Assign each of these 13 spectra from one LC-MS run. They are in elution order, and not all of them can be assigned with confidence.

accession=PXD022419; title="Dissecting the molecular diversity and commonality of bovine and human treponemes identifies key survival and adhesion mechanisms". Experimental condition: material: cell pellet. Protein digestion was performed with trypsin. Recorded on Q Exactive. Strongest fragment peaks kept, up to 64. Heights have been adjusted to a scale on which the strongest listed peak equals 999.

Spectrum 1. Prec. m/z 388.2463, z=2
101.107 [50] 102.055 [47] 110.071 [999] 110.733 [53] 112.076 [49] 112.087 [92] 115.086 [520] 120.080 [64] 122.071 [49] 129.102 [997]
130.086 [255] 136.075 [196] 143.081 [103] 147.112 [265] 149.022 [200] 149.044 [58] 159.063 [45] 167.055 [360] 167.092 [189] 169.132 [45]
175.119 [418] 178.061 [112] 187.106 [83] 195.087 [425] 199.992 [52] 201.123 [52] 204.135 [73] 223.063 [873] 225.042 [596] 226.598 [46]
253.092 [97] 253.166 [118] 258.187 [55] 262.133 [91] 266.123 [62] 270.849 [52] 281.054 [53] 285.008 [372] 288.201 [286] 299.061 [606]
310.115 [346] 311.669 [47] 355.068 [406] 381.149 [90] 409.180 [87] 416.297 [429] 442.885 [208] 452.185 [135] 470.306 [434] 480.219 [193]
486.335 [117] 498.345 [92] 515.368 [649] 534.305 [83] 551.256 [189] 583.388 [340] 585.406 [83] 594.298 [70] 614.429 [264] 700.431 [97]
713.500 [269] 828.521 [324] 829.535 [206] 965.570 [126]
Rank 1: unassigned
Precursor neutral mass: 774.478 Da

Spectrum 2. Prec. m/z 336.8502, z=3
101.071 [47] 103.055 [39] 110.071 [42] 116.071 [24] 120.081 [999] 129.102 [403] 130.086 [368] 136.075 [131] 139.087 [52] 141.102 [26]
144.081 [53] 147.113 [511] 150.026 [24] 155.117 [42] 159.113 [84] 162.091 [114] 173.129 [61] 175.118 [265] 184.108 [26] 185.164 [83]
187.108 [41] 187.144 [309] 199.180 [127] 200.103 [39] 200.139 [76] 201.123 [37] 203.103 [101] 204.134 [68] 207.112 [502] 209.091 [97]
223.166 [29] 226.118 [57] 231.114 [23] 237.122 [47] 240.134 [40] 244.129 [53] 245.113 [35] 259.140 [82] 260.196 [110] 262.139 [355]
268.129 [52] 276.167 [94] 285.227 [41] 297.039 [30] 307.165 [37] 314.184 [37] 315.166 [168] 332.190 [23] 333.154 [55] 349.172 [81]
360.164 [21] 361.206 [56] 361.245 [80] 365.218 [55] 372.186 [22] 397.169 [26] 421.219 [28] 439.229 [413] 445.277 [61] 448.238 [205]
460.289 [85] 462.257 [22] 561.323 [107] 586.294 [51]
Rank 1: no peptide assigned
Precursor neutral mass: 1007.529 Da

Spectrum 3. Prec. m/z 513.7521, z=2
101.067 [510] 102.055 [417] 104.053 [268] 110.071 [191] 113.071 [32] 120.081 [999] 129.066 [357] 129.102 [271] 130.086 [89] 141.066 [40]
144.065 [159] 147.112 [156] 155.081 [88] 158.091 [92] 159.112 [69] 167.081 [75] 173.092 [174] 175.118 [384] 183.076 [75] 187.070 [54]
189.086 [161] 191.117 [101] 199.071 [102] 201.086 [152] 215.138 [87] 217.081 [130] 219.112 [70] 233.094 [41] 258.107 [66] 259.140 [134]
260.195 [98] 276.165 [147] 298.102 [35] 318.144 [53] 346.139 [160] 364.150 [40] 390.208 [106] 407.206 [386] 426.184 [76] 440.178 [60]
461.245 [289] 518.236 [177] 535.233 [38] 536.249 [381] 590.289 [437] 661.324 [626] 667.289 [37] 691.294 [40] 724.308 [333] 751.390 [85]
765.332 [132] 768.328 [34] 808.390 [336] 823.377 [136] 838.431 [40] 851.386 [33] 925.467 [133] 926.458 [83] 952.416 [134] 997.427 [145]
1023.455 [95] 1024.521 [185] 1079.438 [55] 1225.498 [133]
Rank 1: unassigned
Precursor neutral mass: 1025.490 Da
Part of the spectrum fits: GAEADSDKNHAEVGMEMTR [z=4] - b2 129.066, y1 175.118, b3 258.107, y2 276.165, y3 407.206, y4 536.249, y5 667.289, y6 724.308, y7 823.377, y8 952.416, y9 1023.455

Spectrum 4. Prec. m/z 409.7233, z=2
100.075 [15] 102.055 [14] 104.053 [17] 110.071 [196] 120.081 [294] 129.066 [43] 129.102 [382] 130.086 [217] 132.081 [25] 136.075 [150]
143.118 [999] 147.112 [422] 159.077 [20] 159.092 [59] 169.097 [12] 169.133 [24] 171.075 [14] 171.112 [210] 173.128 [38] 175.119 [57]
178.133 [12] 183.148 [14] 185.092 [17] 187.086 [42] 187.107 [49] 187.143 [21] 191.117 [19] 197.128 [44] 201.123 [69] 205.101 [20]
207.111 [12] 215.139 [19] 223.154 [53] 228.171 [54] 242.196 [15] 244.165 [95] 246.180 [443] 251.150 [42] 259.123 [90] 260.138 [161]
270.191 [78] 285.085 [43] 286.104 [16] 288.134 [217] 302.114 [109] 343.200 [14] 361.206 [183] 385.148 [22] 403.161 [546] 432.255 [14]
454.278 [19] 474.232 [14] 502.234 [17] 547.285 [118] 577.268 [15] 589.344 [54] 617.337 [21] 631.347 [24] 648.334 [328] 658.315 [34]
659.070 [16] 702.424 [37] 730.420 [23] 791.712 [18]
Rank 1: AVTWDVK
ID confidence: good
Precursor neutral mass: 817.432 Da
Residues whose order the peaks leave open: A1-V2
Annotated peaks:
  147.112 y1
  246.180 y2
  361.206 y3
  547.285 y4
  648.334 y5
  171.112 b2
  129.102 y1-H2O
  130.086 y1-NH3
  228.171 y2-H2O
  343.200 y3-H2O
  143.118 a2
  244.165 a3
  173.128 internal VT-CO
  201.123 internal VT
  260.138 internal TW-CO
  288.134 internal TW
  302.114 internal WD
  385.148 internal TWD-H2O
  403.161 internal TWD
  159.092 W immonium

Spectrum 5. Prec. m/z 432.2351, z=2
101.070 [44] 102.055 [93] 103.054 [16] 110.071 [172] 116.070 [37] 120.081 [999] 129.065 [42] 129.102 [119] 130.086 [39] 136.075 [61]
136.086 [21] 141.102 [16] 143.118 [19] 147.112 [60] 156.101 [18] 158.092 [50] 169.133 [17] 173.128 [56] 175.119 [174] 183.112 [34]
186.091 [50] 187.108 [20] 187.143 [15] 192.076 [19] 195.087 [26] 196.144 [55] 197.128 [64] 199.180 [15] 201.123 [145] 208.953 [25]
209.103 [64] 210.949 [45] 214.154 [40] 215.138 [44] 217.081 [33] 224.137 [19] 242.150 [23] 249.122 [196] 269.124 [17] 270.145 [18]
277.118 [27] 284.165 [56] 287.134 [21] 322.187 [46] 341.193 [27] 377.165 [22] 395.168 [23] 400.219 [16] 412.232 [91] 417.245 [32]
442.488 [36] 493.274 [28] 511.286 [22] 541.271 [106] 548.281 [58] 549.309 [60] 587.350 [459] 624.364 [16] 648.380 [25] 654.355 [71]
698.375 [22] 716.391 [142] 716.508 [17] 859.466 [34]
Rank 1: FEGLLER
ID confidence: tentative
Precursor neutral mass: 862.456 Da
Annotated peaks:
  175.119 y1
  417.245 y3
  587.350 y5
  716.391 y6
  277.118 b2
  158.092 y1-NH3
  287.134 y2-NH3
  400.219 y3-NH3
  698.375 y6-H2O
  249.122 a2
  102.055 E immonium
  120.081 F immonium

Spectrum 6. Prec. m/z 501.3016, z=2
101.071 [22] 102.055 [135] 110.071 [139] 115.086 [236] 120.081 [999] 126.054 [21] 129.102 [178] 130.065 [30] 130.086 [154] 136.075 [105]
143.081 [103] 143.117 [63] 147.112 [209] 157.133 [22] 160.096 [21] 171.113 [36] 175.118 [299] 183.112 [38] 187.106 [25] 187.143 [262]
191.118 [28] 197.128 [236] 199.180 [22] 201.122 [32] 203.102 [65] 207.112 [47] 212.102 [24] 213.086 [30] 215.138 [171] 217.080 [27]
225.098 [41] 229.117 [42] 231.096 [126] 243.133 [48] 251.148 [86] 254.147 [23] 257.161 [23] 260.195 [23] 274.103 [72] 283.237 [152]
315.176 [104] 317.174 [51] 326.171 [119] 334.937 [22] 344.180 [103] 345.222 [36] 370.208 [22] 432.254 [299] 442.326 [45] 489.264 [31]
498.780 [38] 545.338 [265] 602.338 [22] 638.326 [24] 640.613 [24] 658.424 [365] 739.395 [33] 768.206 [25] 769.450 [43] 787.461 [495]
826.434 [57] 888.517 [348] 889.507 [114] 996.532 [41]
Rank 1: ITELLSAVR
ID confidence: firm
Precursor neutral mass: 1000.589 Da
Residues whose order the peaks leave open: A7-V8
Annotated peaks:
  175.118 y1
  345.222 y3
  432.254 y4
  545.338 y5
  658.424 y6
  787.461 y7
  888.517 y8
  215.138 b2
  344.180 b3
  257.161 y2-NH3
  769.450 y7-H2O
  197.128 b2-H2O
  326.171 b3-H2O
  187.143 a2
  143.117 internal AV-CO
  171.113 internal AV
  183.112 internal LS-H2O
  201.122 internal LS
  203.102 internal TE-CO
  213.086 internal TE-H2O
  231.096 internal TE
  243.133 internal EL
  102.055 E immonium

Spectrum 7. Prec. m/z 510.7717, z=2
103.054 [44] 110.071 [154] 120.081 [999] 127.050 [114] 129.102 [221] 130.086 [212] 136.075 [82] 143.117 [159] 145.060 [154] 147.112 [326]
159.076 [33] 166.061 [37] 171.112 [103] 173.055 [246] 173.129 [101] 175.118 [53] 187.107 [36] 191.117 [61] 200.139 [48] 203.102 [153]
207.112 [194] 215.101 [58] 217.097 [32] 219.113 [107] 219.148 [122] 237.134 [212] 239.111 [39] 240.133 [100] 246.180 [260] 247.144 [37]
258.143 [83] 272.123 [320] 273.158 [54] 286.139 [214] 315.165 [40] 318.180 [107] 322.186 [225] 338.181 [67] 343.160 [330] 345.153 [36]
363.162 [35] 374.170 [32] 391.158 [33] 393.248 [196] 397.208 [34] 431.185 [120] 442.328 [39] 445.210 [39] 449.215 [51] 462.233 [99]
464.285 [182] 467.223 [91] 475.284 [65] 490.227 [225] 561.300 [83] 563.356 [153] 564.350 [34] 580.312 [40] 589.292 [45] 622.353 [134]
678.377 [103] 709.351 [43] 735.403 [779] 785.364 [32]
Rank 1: GDLGVSMLTK
ID confidence: tentative
Precursor neutral mass: 1019.529 Da
Annotated peaks:
  147.112 y1
  678.377 y6
  735.403 y7
  173.055 b2
  286.139 b3
  343.160 b4
  129.102 y1-H2O
  130.086 y1-NH3
  561.300 y5-H2O
  145.060 a2
  258.143 a3
  315.165 a4
Probably co-isolated: VHTEIEAMFTNIK [z=3] - b2 237.134, b3 338.181, b4 467.223, y4 475.284, b5 580.312, y5 622.353, b6 709.351

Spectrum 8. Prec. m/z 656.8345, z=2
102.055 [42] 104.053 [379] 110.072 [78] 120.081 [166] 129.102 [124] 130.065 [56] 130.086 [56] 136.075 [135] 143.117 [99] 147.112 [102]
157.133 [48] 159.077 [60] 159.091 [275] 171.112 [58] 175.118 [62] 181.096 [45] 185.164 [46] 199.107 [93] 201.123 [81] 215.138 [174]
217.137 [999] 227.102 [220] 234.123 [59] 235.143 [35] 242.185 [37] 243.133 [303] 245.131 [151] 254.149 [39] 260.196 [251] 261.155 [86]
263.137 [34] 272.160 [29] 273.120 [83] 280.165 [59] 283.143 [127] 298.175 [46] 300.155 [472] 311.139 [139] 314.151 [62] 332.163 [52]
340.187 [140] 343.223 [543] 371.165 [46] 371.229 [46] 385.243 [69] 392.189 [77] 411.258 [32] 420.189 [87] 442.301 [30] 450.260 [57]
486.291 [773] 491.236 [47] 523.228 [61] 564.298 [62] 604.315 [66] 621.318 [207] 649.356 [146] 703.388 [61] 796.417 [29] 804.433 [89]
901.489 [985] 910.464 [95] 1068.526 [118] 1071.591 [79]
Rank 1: unassigned
Precursor neutral mass: 1311.654 Da
Part of the spectrum fits: IEGIPTVIMQGR [z=2] - y1 175.118, b2 243.133, b3 300.155, y4 491.236, y6 703.388, y8 901.489, y10 1071.591

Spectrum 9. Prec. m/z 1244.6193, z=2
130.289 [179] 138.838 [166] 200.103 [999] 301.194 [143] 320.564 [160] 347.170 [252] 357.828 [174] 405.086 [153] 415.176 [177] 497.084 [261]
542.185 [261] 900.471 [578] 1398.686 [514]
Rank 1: no confident match
Precursor neutral mass: 2487.224 Da

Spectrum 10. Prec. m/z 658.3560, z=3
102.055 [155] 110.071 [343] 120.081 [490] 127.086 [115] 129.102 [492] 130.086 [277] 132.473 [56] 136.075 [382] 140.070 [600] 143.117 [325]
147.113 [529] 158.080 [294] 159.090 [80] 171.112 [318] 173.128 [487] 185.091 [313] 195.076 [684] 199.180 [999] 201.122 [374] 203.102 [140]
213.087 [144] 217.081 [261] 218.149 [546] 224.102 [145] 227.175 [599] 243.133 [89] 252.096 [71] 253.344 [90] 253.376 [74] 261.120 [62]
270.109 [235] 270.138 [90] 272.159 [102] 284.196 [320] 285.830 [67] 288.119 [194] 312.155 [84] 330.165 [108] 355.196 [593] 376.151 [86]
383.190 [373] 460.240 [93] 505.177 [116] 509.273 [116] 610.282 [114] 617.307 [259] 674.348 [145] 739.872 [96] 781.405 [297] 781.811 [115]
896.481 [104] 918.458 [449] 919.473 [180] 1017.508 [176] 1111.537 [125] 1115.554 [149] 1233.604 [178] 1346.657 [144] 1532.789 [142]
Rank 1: ETGLLIISEVHDTFSIAK
ID confidence: good
Precursor neutral mass: 1972.046 Da
Residues whose order the peaks leave open: E1-G3, S8-E9, D12-I16
Annotated peaks:
  147.113 y1
  218.149 y2
  781.405 y7
  918.458 y8
  509.273 y9(2+)
  1233.604 y11
  617.307 y11(2+)
  288.119 b3
  129.102 y1-H2O
  130.086 y1-NH3
  201.122 y2-NH3
  213.087 b2-H2O
  270.109 b3-H2O
  383.190 b4-H2O
  102.055 a1
  203.102 a2
  272.159 internal TGL
  284.196 internal GLL
  312.155 internal ISE-H2O
  330.165 internal ISE
  110.071 H immonium
  120.081 F immonium

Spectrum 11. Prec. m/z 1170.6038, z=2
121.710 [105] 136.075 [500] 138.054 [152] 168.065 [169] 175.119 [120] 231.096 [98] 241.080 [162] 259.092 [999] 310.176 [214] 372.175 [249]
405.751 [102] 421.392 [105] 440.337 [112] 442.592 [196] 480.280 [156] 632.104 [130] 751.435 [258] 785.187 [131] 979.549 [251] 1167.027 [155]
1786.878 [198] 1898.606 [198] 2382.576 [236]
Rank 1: EEIIQNETGAYIIDGLTGIYK
ID confidence: good
Precursor neutral mass: 2339.193 Da
Residues whose order the peaks leave open: I4-I12, I13-D14, G15-T17, G18-I19, Y20-K21
Annotated peaks:
  310.176 y2
  480.280 y4
  751.435 y7
  979.549 y9
  259.092 b2
  372.175 b3
  241.080 b2-H2O
  231.096 a2
  136.075 Y immonium

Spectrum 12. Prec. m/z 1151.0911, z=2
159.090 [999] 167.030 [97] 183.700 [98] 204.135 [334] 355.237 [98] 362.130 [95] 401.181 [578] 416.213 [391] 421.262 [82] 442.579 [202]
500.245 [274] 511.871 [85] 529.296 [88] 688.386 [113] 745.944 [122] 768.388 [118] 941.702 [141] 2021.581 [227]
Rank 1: no peptide assigned
Precursor neutral mass: 2300.168 Da

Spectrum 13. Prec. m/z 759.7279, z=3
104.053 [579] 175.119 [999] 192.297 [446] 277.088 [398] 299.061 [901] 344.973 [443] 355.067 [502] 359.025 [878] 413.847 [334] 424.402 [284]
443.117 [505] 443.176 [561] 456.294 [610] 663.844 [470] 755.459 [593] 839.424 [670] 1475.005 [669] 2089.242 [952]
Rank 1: no reliable match
Precursor neutral mass: 2276.162 Da